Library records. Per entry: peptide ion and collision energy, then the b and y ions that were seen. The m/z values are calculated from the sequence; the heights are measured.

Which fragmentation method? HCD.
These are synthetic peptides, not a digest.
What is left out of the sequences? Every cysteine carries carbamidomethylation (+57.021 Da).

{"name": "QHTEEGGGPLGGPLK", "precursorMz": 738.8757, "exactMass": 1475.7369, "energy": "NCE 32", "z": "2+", "peaks": [[1330.64, 30, "b14"], [1211.63, 999, "y13"], [1120.50, 40, "b12"], [1110.58, 390, "y12"], [981.54, 509, "y11"], [852.49, 819, "y10"], [796.32, 30, "b8"], [795.47, 220, "y9"], [681.43, 160, "y7"], [674.85, 250, "y14^2"], [560.75, 30, "b12^2"], [471.29, 420, "y5"], [414.27, 290, "y4"], [367.17, 70, "b3"], [357.25, 230, "y3"], [266.12, 430, "b2"], [147.11, 240, "y1"]]}

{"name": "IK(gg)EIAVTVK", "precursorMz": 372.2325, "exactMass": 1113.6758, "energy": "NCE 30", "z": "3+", "peaks": [[759.46, 180, "y7"], [669.39, 240, "b5"], [630.42, 200, "y6"], [598.36, 330, "b4"], [517.33, 839, "y5"], [501.30, 50, "y8^2"], [485.27, 679, "b3"], [446.30, 729, "y4"], [356.23, 160, "b2"], [347.23, 999, "y3"], [246.18, 470, "y2"], [243.14, 170, "b3^2"], [223.65, 60, "y4^2"], [178.62, 40, "b2^2"], [147.11, 909, "y1"]]}

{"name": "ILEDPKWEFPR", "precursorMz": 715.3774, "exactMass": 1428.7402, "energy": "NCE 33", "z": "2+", "peaks": [[1316.66, 40, "y10"], [1203.58, 290, "y9"], [1158.58, 20, "b9"], [1074.54, 160, "y8"], [1011.51, 20, "b8"], [959.51, 999, "y7"], [882.47, 20, "b7"], [862.46, 90, "y6"], [734.36, 529, "y5"], [658.84, 320, "y10^2"], [602.29, 140, "y9^2"], [548.28, 160, "y4"], [537.77, 80, "y8^2"], [480.26, 779, "y7^2"], [471.24, 100, "b4"], [431.73, 90, "y6^2"], [419.24, 210, "y3"], [356.22, 40, "b3"], [272.17, 110, "y2"], [227.18, 390, "b2"], [175.12, 130, "y1"]]}

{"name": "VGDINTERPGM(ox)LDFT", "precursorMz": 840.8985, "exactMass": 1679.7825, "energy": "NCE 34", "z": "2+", "peaks": [[1414.66, 50, "b13"], [1409.67, 10, "y12"], [1296.59, 150, "y11"], [1186.55, 40, "b11"], [1182.55, 100, "y10"], [1081.50, 70, "y9"], [1039.52, 20, "b10"], [952.46, 70, "y8"], [885.44, 210, "b8"], [796.35, 60, "y7"], [729.34, 30, "b7"], [707.84, 10, "b13^2"], [600.30, 20, "b6"], [593.78, 20, "b11^2"], [499.25, 30, "b5"], [385.21, 40, "b4"], [272.12, 999, "b3"], [267.13, 180, "y2"], [157.10, 110, "b2"], [120.07, 40, "y1"]]}

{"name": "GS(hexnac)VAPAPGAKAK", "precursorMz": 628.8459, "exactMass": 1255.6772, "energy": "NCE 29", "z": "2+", "peaks": [[810.48, 140, "y9"], [739.45, 999, "y8"], [571.36, 410, "y6"], [455.28, 40, "y10^2"], [405.75, 130, "y9^2"], [370.23, 170, "y8^2"]]}

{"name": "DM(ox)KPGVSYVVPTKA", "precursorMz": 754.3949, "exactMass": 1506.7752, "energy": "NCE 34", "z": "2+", "peaks": [[1245.72, 20, "y12"], [1117.63, 410, "y11"], [1092.54, 90, "b10"], [1020.57, 40, "y10"], [993.47, 70, "b9"], [963.55, 10, "y9"], [894.40, 60, "b8"], [864.48, 60, "y8"], [777.45, 20, "y7"], [696.88, 40, "y13^2"], [644.31, 50, "b6"], [623.36, 70, "y12^2"], [614.39, 30, "y6"], [559.32, 30, "y11^2"], [515.32, 200, "y5"], [447.70, 20, "b8^2"], [416.25, 999, "y4"], [391.16, 60, "b3"], [319.20, 150, "y3"], [263.07, 350, "b2"], [218.15, 490, "y2"]]}